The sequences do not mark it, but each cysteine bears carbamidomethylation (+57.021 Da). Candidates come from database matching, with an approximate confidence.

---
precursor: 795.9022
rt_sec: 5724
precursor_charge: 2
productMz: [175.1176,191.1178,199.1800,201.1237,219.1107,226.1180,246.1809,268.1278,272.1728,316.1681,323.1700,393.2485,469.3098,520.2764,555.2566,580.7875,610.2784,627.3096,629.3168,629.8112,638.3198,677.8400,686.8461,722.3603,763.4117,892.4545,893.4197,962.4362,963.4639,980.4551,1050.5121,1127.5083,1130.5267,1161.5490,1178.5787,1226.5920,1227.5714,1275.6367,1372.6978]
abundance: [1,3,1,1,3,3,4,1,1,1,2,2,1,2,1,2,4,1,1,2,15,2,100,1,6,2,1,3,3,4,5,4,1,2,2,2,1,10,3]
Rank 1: FAPPQSAEPWSFVK
Certainty: 99%
Modified residues: none; Chemical formula: C77H107N17O20; Precursor mass error: +1.3 ppm; Intensity explained: 86%; Backbone bonds with an ion: 9 of 13; Neutral mass: 1589.790 Da
Fragment assignments: 191.1178 -> a2; 219.1107 -> b2; 226.1180 -> int(PQ); 246.1809 -> y2; 316.1681 -> b3; 323.1700 -> int(PPQ); 393.2485 -> y3; 580.7875 -> y10-H2O²⁺; 610.2784 -> int(PPQSAE); 629.3168 -> y11-H2O²⁺; 629.8112 -> y11-NH3²⁺; 638.3198 -> y11²⁺; 677.8400 -> y12-H2O²⁺; 686.8461 -> y12²⁺; 722.3603 -> y13²⁺; 763.4117 -> y6; 892.4545 -> y7; 1050.5121 -> y9; 1161.5490 -> y10-NH3; 1178.5787 -> y10; 1275.6367 -> y11; 1372.6978 -> y12

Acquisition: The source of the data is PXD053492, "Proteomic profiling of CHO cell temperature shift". The material is from Cricetulus griseus. Sample details: strain: CHO-K1 (monoclonal antibody producing); material: cells; medium: SFM-II; treatment: 37 °C (no shift). Cleavage enzyme: trypsin. Spectra were acquired by HCD fragmentation; the instrument was Orbitrap Eclipse.